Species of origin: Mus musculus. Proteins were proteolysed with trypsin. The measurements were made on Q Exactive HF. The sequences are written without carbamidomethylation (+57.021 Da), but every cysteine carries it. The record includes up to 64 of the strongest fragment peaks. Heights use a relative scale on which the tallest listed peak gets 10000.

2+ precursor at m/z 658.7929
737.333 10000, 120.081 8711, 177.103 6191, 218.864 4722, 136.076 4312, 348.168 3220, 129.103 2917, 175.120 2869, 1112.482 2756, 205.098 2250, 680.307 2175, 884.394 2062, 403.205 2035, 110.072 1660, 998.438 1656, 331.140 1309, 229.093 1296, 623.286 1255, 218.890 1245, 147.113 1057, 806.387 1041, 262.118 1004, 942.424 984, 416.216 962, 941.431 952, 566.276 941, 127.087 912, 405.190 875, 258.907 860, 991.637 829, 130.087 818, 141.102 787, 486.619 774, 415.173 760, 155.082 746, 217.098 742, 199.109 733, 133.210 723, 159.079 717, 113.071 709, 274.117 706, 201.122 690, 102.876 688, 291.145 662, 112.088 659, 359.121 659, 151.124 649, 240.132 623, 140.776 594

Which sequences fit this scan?
- GFGGGGFGGGYGGGGR (prob. 0.99)

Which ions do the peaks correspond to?
112.088 -> imm. R-NH3 | 120.081 -> imm. F | 136.076 -> imm. Y | 175.120 -> y1+ | 177.103 -> a2+ | 205.098 -> b2+ | 229.093 -> GGGG internal | 262.118 -> b3+ | 403.205 -> y5+ | 415.173 -> b6-H2O+ | 566.276 -> y6+ | 623.286 -> y7+ | 680.307 -> y8+ | 737.333 -> y9+ | 884.394 -> y10+ | 941.431 -> y11+ | 998.438 -> y12+ | 1112.482 -> y14+

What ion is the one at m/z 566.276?
m/z 566.276 is assigned as y6+, that is, the last 6 residues (YGGGGR), charge 1+.